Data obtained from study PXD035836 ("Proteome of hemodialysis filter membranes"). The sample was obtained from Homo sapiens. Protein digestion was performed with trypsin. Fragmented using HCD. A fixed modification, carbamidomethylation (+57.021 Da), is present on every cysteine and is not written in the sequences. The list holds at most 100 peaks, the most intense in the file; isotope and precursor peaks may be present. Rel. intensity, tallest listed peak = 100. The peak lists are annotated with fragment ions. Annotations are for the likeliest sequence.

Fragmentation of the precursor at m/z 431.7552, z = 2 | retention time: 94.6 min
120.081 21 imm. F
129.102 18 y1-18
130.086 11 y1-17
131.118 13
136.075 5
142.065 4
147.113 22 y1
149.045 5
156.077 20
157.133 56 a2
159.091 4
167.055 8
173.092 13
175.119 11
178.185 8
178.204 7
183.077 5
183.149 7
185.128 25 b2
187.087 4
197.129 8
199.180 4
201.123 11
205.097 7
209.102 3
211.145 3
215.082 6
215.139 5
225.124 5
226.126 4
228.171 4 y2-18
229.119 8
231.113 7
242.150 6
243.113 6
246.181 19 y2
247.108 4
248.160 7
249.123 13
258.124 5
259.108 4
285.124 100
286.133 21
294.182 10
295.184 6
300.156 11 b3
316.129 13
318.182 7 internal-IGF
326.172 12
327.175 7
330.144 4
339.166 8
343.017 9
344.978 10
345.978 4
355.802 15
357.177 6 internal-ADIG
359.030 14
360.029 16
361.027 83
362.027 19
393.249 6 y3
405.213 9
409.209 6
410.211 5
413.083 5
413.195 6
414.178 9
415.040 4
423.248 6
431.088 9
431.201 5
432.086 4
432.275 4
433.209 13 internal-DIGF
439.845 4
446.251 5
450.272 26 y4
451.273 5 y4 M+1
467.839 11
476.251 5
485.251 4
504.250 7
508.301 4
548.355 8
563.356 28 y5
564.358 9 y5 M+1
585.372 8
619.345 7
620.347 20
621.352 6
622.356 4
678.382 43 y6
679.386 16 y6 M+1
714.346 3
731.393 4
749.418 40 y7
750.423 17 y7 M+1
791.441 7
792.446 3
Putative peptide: LADIGFVK, probability 80%; else LADLGFVK, probability 20%
Neutral mass: 861.496 Da